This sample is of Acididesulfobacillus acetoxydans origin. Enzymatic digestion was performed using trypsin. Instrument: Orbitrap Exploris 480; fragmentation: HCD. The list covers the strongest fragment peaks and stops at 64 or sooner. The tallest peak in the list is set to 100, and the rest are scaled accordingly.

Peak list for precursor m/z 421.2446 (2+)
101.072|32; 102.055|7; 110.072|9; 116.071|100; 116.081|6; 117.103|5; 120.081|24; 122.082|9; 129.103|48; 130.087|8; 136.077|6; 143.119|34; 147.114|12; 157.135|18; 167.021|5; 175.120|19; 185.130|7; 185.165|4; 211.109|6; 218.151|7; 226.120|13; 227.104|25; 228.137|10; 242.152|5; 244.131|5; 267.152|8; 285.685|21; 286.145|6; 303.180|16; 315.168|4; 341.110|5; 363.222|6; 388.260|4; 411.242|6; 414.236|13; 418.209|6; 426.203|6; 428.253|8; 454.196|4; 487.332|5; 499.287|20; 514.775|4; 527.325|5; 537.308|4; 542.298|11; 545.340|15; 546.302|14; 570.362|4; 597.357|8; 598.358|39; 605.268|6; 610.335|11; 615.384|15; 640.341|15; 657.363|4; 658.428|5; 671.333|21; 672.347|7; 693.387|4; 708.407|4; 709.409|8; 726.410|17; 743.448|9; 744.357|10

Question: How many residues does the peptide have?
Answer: Its length is 8 residues.

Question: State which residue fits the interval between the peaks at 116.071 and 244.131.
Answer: Taking the difference yields 128.060, in agreement with glutamine (Q), residue mass 128.059.

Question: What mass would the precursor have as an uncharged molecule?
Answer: Applying (m/z − 1.00728) × 2 yields 840.475 Da.

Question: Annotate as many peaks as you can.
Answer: 116.07 y1; 598.36 b6; 101.07 Imm-Q; 227.10 y2-NH3; 499.29 b5; 157.14 a2; 726.41 b7; 640.34 y6-NH3; 414.24 y4; 226.12 y2-H2O; 428.25 b4; 185.13 b2; 244.13 y2; 315.17 internal-KDA; 708.41 b7-H2O; 657.36 y6; 570.36 a6

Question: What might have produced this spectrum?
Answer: ALKDAVQP
Est. probability: 99%

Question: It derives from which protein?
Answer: Bacterial DNA-binding protein (DEACI_0534, A0A8S0X396), residues 84 to 91.